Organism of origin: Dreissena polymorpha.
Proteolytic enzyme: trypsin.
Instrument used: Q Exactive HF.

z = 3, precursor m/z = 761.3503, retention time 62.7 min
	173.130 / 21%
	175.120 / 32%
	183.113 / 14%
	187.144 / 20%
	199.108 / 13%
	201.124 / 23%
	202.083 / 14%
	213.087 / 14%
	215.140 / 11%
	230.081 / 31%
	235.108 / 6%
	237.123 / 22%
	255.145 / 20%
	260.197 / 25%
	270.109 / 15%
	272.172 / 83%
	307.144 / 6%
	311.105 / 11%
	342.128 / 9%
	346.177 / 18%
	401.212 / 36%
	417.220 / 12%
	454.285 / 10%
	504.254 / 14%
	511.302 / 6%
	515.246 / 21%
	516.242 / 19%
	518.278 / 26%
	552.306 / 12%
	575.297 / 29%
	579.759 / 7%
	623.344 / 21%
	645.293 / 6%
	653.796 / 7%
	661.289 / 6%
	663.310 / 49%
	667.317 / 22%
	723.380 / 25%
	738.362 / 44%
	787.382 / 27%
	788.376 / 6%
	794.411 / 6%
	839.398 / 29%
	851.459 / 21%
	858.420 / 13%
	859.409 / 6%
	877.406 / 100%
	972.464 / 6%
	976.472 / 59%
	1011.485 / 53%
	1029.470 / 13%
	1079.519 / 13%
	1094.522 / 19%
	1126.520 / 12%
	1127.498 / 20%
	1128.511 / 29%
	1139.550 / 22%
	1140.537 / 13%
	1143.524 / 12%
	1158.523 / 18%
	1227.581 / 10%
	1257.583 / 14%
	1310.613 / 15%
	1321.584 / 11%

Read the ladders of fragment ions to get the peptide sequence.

A neutral mass of 2281.029 Da follows from the precursor at m/z 761.3503 with charge 3+.

y ladder, read from the C-terminal end, beginning with water plus a proton (19.018):
y1 175.120: +156.102 = R
y2 272.172: +97.052 = P
y3 401.212: +129.040 = E
y4 516.242: +115.030 = D
y5 663.310: +147.068 = F
y7 877.406: +214.096 = a mass that would fit D + V
y8 976.472: +99.066 = V
y9 1139.550: +163.078 = Y
y11 1310.613: +171.063 = a mass that would fit G + N
Mass difference, last y ion to MH+: 971.42 = an open gap

The b-ion series, read from the N-terminus, with a start of 1.007 (one proton):
b? 518.278: +517.271 = an open gap
b? 575.297: +57.019 = G
b? 787.382: +212.085 = a mass that would fit D + P
b? 858.420: +71.038 = A
b? 972.464: +114.044 = N
b? 1029.470: +57.006 = G
b? 1143.524: +114.054 = N

What the steps support is (517.271 Da)G(212.085 Da)ANGNYV(214.096 Da)FDEPR; they leave the rest open.

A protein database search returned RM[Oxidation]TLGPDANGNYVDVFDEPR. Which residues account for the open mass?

The gap of 517.271 is RM[Oxidation]TL, calculated 517.268.
The gap of 212.085 is PD, calculated 212.080.
The gap of 214.096 is DV, calculated 214.095.
Total: 2281.043 Da calculated, 2281.029 Da from the precursor.

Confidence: 90%
Ion assignments: 877.406 y7, 272.172 y2, 976.472 y8, 1011.485 b10-H2O, 663.310 y5, 401.212 y3, 175.120 y1, 575.297 b5, 787.382 b7, 518.278 b4, 723.380 b7-CH4SO, 1139.550 y9, 515.246 b10 2+, 255.145 y2-NH3, 187.144 int. TL-CO, 516.242 y4, 1310.613 y11, 270.109 int. GPD, 213.087 int. PD, 858.420 b8, 1079.519 b11-CH4SO, 1029.470 b10, 1143.524 b11, 215.140 int. TL, 342.128 int. DEP, 653.796 b12 2+, 972.464 b9, 794.411 b8-CH4SO, 645.293 y5-H2O, 511.302 b5-CH4SO, 859.409 y7-H2O